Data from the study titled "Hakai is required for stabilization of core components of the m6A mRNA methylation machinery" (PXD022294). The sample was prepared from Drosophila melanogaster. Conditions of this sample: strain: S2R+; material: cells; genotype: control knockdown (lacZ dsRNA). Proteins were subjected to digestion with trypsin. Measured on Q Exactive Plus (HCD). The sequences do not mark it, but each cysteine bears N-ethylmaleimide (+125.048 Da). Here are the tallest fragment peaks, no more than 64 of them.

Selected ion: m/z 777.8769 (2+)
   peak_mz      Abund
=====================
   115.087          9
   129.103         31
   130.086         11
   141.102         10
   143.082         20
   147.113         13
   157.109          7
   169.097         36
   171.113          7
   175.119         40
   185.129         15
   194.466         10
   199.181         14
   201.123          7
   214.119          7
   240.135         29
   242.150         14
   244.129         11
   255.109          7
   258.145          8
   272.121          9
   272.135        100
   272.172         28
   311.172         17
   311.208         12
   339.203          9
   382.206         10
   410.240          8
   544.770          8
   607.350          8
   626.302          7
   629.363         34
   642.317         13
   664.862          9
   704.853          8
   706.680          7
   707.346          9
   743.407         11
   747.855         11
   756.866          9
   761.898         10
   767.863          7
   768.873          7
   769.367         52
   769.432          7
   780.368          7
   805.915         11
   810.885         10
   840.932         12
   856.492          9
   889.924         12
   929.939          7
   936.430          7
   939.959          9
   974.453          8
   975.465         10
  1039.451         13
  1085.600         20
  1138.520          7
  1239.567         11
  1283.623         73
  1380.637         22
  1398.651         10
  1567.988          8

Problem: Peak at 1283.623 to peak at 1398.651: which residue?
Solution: Gap: 115.028 | Match: aspartate (D) | Residue mass: 115.027

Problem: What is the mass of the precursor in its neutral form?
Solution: The calculation (m/z − 1.00728) × 2 returns 1553.739 Da.

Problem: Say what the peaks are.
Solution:
- 272.135: b2+
- 1283.623: y10+
- 769.367: prec-NH3++
- 175.119: y1+
- 1380.637: b11+
- 642.317: y10++
- 1398.651: y11+
- 544.770: b9++
- 626.302: b10++
- 768.873: prec-H2O++
- 255.109: b2-NH3+
- 157.109: y1-H2O+
- 936.430: y7+

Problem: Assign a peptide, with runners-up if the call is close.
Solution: RDPHLACVAYER (firm)